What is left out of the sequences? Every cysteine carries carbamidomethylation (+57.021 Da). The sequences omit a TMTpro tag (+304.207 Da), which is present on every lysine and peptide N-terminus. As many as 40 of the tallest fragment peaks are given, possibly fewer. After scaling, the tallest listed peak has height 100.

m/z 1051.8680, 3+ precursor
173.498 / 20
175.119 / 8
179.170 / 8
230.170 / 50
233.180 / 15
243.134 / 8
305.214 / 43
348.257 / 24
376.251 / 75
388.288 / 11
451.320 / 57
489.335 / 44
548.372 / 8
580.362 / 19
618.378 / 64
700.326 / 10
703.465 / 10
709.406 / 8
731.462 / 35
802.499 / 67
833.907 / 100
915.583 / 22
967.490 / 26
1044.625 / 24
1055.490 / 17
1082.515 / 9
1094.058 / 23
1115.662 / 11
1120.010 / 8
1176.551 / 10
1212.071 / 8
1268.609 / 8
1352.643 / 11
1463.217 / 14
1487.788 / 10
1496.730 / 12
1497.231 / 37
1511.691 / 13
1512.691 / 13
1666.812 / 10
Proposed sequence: ALELAIEAGAEDVREAEDEEEEK - 99%
Theoretical neutral mass: 3152.5858 Da
Error: -1.1 ppm
Intensity explained: 76%
Bond coverage: 14 of 22
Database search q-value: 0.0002
Protein match: Translational activator of cytochrome c oxidase 1 (Taco1, B2RYT9)
Protein positions: 203-225
Fragment annotation:
243.13 → internal LE
305.21 → intact tag
348.26 → a1
376.25 → b1
451.32 → y1
489.34 → b2
580.36 → y2
618.38 → b3
703.47 → a4
709.41 → y3
731.46 → b4
802.50 → b5
833.91 → y11++
915.58 → b6
967.49 → y5
1044.63 → b7
1055.49 → y16++
1082.52 → y6
1094.06 → b18++
1115.66 → b8
1120.01 → y17++
1176.55 → y18++
1212.07 → y19++
1268.61 → y20++
1487.79 → b12
1666.81 → y11

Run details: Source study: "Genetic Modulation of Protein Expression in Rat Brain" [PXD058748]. Sample from Rattus norvegicus. Digestion was done with trypsin. Fragment spectra were generated by HCD and measured on Orbitrap Fusion.